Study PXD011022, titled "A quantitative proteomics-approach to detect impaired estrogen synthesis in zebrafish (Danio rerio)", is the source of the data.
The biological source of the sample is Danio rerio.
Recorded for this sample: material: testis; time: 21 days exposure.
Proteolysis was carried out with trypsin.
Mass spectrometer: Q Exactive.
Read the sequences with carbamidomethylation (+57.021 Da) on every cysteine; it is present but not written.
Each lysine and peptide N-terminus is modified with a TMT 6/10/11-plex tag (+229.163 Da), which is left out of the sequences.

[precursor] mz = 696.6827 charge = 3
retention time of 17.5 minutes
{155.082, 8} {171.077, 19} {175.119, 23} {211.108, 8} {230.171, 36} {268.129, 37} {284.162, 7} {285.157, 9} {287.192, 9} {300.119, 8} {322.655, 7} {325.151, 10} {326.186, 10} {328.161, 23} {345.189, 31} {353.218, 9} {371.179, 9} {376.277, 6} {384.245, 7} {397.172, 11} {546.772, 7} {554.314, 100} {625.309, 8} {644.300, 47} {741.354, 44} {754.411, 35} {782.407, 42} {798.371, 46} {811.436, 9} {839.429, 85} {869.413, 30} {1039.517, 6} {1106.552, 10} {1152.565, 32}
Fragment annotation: 175.119 y1 +R | 345.189 y3 +P[Oxidation]G | 644.300 y6 +P[Oxidation]GE | 322.655 y6^2 | 741.354 y7 +P | 371.179 y7^2 | 798.371 y8 +G | 869.413 y9 +A | 1039.517 y11 +GL | 1152.565 y12 +P[Oxidation] | 625.309 y13^2 +P | 287.192 b1 +G | 384.245 b2 +P | 554.314 b4 +P[Oxidation]G | 782.407 b6 +PM | 839.429 b7 +G | 1106.552 b10 +PP[Oxidation]G | 328.161 y3-NH3 | 754.411 a6 | 811.436 a7 | 155.082 internal-GP | 171.077 internal-P[Oxidation]G | 211.108 internal-PP[Oxidation] | 268.129 internal-PP[Oxidation]G | 284.162 internal-P[Oxidation]GL | 300.119 internal-P[Oxidation]GE | 325.151 internal-GPP[Oxidation]G | 397.172 internal-PP[Oxidation]GE | 230.171 intact tag
First choice: GPP[Oxidation]GPMGPP[Oxidation]GLAGPP[Oxidation]GEP[Oxidation]GR - likely, 70%
Precursor neutral mass: 2087.026 Da